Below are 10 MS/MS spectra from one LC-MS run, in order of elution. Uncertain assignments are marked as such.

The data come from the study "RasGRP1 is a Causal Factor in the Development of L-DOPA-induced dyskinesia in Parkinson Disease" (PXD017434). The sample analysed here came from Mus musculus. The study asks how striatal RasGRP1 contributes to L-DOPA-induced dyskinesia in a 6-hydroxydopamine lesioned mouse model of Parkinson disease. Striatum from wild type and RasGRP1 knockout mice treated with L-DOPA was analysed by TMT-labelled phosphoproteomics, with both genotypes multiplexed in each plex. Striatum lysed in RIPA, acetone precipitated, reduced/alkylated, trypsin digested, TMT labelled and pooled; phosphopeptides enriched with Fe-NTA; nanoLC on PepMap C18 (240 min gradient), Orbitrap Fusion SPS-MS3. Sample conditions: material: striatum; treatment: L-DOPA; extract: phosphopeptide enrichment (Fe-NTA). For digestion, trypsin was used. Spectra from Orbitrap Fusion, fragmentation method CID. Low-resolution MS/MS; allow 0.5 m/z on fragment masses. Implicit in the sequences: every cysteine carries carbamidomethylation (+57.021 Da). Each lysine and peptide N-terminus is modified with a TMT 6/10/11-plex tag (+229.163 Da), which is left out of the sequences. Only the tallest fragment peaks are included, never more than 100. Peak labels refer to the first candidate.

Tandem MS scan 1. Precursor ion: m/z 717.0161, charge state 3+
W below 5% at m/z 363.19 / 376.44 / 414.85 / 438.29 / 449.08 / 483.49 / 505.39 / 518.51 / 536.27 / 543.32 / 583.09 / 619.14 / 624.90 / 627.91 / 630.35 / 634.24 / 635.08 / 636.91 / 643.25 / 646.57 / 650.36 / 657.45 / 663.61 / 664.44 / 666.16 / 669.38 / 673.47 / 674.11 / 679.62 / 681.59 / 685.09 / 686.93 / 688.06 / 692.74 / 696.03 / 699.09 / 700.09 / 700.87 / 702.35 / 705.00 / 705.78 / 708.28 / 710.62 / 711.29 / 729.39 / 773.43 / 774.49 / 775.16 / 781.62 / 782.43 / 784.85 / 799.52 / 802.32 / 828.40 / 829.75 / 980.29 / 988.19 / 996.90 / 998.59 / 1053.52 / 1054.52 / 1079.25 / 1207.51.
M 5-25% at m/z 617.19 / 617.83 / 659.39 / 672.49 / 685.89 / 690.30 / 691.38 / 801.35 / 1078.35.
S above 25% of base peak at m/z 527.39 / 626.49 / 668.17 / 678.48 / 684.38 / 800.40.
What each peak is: y1 +K (376.44), y4 +GEE (691.38), y5 +H (828.40), y5++ (414.85), y7 +PQ (1053.52), y7++ (527.39), b6 (630.35), y10-H3PO4++ (668.17), b8-H2O (800.40), y3-NH3 or y9-H3PO4++ (617.19), parent-H3PO4+++ (684.38), b8-H2O M+1 (801.35), y7 M+1 (1054.52)
Likeliest peptide: GAAGGSSTPT(ph)PQHGEEK
Assignment confidence: 70%
Other contenders: GAAGGSST(ph)PTPQHGEEK (20%); GAAGGSS(ph)TPTPQHGEEK (5%)
Too few site-determining ions to place the modification firmly.

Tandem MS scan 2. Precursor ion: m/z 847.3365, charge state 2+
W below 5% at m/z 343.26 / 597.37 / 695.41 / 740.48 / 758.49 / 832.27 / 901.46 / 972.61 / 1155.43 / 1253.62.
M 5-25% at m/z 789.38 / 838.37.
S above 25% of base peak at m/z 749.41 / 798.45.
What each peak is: y3 +PAR (343.26), y7 (695.41), y7-H3PO4 (597.37), b7-H3PO4 (901.46), b8-H3PO4 (972.61), b11-H3PO4 (1253.62), parent-H3PO4++ (798.45), parent-H2O++ (838.37)
Likeliest peptide: EEGTGES(ph)AGGS(ph)PAR
Assignment confidence: 80%
Other contenders: EEGT(ph)GESAGGS(ph)PAR (10%)
Too few site-determining ions to place the modification firmly.

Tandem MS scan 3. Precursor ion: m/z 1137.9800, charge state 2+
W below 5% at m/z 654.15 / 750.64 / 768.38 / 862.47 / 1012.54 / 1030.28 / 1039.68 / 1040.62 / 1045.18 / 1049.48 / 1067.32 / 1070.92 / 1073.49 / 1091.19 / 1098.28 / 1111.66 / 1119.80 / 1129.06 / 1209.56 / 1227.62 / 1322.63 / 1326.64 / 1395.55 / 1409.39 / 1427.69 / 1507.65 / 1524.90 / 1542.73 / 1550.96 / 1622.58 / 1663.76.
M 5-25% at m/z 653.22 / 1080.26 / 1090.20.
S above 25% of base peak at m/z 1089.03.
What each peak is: y6 (653.22), y7 +D (768.38), y12 (1227.62), b13 (1622.58), b13-H3PO4 (1524.90), parent-H3PO4++ (1089.03), parent-H2O++ (1129.06), y6 M+1 (654.15)
Likeliest peptide: S(ph)QSLHSVGGTEDDSSCGSR
Assignment confidence: 55%
Other contenders: SQS(ph)LHSVGGTEDDSSCGSR (30%); anything else (15%)
Too few site-determining ions to place the modification firmly.

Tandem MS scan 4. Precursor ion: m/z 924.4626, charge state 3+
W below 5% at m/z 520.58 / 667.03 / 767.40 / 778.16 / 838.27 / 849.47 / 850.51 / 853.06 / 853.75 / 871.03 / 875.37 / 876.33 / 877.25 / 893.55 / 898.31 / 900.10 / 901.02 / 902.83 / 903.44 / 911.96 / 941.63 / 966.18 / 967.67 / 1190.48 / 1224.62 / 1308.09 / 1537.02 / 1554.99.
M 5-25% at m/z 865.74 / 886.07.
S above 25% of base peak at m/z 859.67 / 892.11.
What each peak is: parent-H3PO4+++ (892.11)
Likeliest peptide: SKEEQELHDIHS(ph)TRS(ph)K
Assignment confidence: 35%
Other contenders: SKEEQELHDIHST(ph)RS(ph)K (20%); SKEEQELHDIHS(ph)T(ph)RSK (20%); S(ph)KEEQELHDIHSTRS(ph)K (5%); anything else (20%)
Too few site-determining ions to place the modification firmly.

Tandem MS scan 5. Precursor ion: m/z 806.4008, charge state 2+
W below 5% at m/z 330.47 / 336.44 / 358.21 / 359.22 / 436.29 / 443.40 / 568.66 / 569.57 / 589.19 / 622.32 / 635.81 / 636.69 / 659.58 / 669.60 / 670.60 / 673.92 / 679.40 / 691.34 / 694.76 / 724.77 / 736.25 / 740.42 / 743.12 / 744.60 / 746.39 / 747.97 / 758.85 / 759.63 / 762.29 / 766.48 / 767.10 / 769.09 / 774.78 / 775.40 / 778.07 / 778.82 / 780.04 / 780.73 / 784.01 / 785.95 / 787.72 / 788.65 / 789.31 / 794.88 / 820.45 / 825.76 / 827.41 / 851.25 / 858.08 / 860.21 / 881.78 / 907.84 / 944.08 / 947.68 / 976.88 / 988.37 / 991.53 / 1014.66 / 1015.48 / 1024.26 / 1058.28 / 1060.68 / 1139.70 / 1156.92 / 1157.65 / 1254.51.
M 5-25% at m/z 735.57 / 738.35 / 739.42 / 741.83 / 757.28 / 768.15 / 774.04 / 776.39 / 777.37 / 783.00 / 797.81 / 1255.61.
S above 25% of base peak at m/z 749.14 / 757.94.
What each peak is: y7 (679.40), y8 +P (776.39), y12 (1254.51), b1 +Q (358.21), b5-H3PO4 (738.35), b8-NH3 (1060.68), b1 M+1 (359.22), y8 M+1 (777.37)
Likeliest peptide: QPLTS(ph)PGSVSSSR
Assignment confidence: 95%
Other contenders: QPLT(ph)SPGSVSSSR (5%)
Too few site-determining ions to place the modification firmly.
Theoretical neutral mass: 1610.7868 Da
Precursor mass error: +0.1 ppm
Bond coverage: 3 of 12

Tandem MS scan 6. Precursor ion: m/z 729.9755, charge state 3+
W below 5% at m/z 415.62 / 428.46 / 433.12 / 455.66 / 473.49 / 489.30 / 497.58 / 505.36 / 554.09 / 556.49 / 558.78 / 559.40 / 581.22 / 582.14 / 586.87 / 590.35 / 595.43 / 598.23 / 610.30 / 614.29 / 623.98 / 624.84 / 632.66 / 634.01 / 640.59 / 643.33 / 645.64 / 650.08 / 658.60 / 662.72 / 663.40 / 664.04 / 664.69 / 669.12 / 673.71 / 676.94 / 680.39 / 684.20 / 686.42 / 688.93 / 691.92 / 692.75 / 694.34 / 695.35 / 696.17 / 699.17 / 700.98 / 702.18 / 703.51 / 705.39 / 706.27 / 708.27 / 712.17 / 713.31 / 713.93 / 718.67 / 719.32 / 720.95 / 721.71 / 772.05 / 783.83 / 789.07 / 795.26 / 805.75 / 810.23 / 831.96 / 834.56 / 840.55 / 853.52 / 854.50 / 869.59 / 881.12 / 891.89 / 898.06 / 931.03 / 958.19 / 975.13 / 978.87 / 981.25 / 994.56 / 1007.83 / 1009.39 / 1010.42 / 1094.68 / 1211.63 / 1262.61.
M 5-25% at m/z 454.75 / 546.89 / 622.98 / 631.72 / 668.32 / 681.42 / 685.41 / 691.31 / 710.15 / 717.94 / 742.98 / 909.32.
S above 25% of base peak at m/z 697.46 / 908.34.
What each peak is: y6 (696.17), y8 +PD (908.34), y11 +DST (1211.63), b8++ (546.89), b9++ +S (590.35), y6-H3PO4 (598.23), b10-H2O++ (631.72), b14-H3PO4++ (831.96), parent-H3PO4+++ (697.46), y8 M+1 (909.32)
Likeliest peptide: HGSLS(ph)ADDSTPDTS(ph)PGVR
Assignment confidence: 50%
Other contenders: HGS(ph)LSADDSTPDTS(ph)PGVR (40%)
Too few site-determining ions to place the modification firmly.

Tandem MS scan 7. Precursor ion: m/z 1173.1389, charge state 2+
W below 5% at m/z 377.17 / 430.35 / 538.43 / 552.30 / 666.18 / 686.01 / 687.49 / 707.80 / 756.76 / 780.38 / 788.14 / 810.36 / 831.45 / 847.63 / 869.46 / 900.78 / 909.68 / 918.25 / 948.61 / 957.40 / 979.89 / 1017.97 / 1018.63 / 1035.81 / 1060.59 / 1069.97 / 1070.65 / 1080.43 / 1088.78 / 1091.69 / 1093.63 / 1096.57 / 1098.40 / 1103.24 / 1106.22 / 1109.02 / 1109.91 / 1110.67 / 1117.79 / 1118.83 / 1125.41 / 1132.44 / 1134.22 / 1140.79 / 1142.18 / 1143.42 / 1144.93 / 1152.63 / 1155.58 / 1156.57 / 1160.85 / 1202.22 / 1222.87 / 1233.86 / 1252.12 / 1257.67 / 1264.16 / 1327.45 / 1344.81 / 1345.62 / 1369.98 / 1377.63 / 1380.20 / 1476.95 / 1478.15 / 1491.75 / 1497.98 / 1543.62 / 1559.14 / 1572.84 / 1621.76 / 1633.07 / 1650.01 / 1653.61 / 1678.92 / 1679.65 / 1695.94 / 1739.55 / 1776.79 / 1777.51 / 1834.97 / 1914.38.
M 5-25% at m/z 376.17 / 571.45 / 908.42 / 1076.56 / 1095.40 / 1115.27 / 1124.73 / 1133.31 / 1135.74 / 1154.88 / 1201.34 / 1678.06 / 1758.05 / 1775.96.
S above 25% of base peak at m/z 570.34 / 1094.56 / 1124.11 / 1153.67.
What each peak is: y1 +K (376.17), y3 +PP (570.34), y9 (1094.56), y14++ (957.40), b6 (1070.65), b13 (1775.96), y9-H2O (1076.56), y14-H3PO4++ (908.42), b7-H3PO4 (1153.67), b11-H3PO4 (1491.75), b13-H3PO4 (1678.06), parent-H3PO4++ (1124.11), y1 M+1 (377.17), y3 M+1 (571.45), y9 M+1 (1095.40), b13-H3PO4 M+1 (1678.92), b13 M+1 (1776.79)
Likeliest peptide: TTPSPKT(ph)PPGSGEPPK
Assignment confidence: 85%
Other contenders: TTPS(ph)PKTPPGSGEPPK (5%)
Too few site-determining ions to place the modification firmly.
Theoretical neutral mass: 2344.2648 Da
Precursor mass error: -0.7 ppm
Bond coverage: 5 of 15

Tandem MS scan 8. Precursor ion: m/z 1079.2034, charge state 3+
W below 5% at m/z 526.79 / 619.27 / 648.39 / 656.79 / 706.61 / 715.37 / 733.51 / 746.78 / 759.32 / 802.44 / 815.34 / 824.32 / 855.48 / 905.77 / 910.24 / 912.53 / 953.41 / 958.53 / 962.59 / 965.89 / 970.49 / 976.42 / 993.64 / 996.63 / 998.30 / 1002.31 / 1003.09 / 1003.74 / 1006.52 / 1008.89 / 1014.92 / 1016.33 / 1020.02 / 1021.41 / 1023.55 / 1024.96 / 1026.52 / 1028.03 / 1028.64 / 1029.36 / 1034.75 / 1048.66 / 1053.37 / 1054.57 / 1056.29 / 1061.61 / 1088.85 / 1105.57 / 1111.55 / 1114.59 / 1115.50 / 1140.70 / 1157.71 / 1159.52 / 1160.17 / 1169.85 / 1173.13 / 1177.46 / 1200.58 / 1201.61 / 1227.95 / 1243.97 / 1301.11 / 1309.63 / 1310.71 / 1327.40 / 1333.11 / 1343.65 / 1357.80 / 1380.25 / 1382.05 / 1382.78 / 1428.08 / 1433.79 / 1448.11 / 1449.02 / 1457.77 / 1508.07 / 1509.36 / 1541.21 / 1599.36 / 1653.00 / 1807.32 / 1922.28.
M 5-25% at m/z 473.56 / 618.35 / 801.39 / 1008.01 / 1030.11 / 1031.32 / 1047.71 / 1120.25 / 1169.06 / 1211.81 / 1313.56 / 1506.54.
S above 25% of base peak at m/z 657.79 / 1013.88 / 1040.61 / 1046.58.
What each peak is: y8 (1313.56), y8++ (657.79), y12++ (993.64), b4 (618.35), y15-H3PO4++ (1120.25), b6-H3PO4 (801.39), b12-H3PO4++ (855.48), b15-H2O++ (1030.11), b19-H3PO4++ (1333.11), parent-H3PO4+++ (1046.58), b4 M+1 (619.27), b6-H3PO4 M+1 (802.44)
Likeliest peptide: ATTDNS(ph)PSS(ph)KAEDGPAKEEPK
Assignment confidence: 75%
Other contenders: ATTDNS(ph)PS(ph)SKAEDGPAKEEPK (15%); ATTDNSPS(ph)S(ph)KAEDGPAKEEPK (10%)
Too few site-determining ions to place the modification firmly.

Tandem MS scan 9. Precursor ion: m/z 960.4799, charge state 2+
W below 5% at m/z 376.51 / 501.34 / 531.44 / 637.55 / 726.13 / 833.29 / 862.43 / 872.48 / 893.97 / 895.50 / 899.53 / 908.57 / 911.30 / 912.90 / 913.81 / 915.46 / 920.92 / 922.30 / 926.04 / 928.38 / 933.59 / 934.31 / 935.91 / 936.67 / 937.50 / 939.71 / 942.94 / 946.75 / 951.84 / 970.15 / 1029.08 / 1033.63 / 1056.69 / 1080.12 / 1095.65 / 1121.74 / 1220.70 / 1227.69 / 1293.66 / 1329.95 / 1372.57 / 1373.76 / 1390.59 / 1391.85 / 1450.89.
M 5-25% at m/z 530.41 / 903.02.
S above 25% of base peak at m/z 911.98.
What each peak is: y3 +PGK (530.41), y7 (933.59), y7-H2O (915.46), b3-H3PO4 (501.34), b11-NH3 (1373.76), parent-H3PO4++ (911.98), y3 M+1 (531.44)
Likeliest peptide: AMS(ph)TTSVTSSQPGK
Assignment confidence: 60%
Other contenders: AMST(ph)TSVTSSQPGK (15%); anything else (25%)
Too few site-determining ions to place the modification firmly.

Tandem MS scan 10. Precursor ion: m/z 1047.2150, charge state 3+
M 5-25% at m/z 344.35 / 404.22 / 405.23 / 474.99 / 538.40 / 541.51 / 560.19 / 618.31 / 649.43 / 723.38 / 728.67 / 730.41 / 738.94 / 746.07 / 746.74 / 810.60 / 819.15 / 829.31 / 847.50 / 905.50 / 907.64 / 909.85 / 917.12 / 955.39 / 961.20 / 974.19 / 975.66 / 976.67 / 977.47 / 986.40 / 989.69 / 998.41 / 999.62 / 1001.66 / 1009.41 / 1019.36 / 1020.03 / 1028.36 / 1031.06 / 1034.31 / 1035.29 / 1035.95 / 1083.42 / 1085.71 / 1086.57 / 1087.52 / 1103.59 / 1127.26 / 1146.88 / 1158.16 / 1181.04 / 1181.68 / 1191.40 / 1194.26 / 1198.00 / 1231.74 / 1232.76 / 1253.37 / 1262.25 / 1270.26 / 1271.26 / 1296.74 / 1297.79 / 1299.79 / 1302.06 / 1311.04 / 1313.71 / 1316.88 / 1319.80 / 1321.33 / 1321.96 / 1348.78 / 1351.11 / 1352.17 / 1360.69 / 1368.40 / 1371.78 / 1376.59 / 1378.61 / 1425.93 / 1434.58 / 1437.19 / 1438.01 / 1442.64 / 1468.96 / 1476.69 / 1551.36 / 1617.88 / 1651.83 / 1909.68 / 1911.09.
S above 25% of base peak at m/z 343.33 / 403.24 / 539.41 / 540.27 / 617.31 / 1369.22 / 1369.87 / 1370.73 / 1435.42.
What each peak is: y3 +MPR (403.24), y5 +DV (617.31), y7 +TE (847.50), y8 +Q (975.66), y9 +Q (1103.59), y10 +Q (1231.74), b1 +I (343.33), b3 +PV (539.41), b5 +PS (723.38), b8 +S(ph)PV (1086.57), b10 +PI (1296.74), b12 +AT (1468.96), b15++ +IDL (905.50), b16++ +V (955.39), b17++ +Q (1019.36), b18++ +Q (1083.42), b20++ +QT (1198.00), b21++ +E (1262.25), b22++ +D (1319.80), b23++ +V (1369.22), y11-NH3 (1313.71), b9-H3PO4 (1085.71), b18-H3PO4++ (1034.31), b21-H2O++ (1253.37), b23-H2O++ or b23-NH3++ (1360.69), b25-H3PO4++ or b24++ (1434.58), y3 M+1 (404.22), b3 M+1 (540.27), y5 M+1 (618.31), y8 M+1 (976.67), b8 M+1 (1087.52)
Likeliest peptide: IPVPSS(ph)PVPIATIDLVQQQTEDVMPR
Assignment confidence: 85%
Other contenders: IPVPSSPVPIAT(ph)IDLVQQQTEDVMPR (10%); IPVPS(ph)SPVPIATIDLVQQQTEDVMPR (5%)
Too few site-determining ions to place the modification firmly.
Theoretical neutral mass: 3138.6239 Da
Precursor mass error: -0.2 ppm
Bond coverage: 15 of 25